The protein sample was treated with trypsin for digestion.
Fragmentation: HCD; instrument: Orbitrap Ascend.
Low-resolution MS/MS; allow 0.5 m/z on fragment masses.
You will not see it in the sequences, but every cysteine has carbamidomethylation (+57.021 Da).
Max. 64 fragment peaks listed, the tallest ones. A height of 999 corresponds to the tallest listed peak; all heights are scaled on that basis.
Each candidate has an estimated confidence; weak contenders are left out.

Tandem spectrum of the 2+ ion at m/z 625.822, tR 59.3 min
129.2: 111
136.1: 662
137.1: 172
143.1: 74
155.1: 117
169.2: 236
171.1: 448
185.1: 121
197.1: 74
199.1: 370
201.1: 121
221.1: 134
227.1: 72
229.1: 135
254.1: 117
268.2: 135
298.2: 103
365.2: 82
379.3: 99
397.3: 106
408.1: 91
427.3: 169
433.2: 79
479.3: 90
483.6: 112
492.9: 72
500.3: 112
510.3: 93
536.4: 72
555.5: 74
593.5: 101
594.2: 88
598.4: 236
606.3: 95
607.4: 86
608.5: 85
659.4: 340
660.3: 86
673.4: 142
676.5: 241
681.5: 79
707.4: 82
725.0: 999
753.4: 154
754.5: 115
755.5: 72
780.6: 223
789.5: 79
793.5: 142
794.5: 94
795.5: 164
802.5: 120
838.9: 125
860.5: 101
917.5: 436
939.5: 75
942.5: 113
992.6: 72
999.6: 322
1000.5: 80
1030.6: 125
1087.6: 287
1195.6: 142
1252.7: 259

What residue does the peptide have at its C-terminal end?
It is lysine (K).

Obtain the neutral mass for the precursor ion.
Result 1249.629 Da; calc: (m/z − 1.00728) × 2.

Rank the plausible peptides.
{"YGIDEYLELK[Label:13C(6)15N(2)]": "almost certain, 99%"}

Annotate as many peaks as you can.
* 155.1 = y1+
* 268.2 = y2+
* 397.3 = y3+
* 510.3 = y4+
* 673.4 = y5+
* 802.5 = y6+
* 917.5 = y7+
* 1030.6 = y8+
* 1087.6 = y9+
* 221.1 = b2+
* 379.3 = y3-H2O+

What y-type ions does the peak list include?
y1, y2, y3, y4, y5, y6, y7, y8 and y9.